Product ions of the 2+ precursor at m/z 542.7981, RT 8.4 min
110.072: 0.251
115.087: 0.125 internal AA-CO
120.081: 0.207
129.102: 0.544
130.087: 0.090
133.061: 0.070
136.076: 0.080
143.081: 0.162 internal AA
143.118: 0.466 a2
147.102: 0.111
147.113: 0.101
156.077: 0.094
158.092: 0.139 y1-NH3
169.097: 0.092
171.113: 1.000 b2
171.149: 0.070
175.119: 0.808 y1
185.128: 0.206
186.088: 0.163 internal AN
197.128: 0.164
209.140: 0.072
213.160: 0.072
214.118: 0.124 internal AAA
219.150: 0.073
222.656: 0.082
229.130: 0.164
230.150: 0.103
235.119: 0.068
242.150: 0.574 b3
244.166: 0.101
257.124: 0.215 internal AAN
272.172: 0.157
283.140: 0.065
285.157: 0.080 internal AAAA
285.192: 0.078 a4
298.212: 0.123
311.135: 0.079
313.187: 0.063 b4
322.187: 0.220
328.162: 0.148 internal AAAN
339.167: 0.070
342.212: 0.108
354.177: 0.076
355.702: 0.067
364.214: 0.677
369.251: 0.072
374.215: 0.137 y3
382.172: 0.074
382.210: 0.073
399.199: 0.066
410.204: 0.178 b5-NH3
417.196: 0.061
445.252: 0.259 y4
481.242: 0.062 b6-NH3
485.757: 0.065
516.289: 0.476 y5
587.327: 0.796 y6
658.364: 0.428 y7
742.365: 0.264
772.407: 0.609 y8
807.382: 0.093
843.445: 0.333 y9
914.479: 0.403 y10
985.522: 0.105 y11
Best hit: VAAANAAAAAQR
How sure: 99%
Elemental formula: C44H77N17O15
Precursor mass error: +2.9 ppm
Share of listed intensity explained: 60%
Bond coverage: 10 of 11
Measured neutral mass: 1083.582 Da
Order taken from the database: A10-Q11

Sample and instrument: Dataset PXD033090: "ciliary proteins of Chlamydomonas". Taxon: Chlamydomonas reinhardtii. Cilia isolated by pH shock deciliation and sucrose gradient; RIPA lysis, acetone precipitation, reduction/alkylation, trypsin digestion in SDC; nano-LC C18 (EASY-nLC1200) on Q Exactive HF-X, DDA top 20 HCD; label-free quantification. Enzymatic digestion was performed using trypsin. The technique used to fragment the peptides was HCD.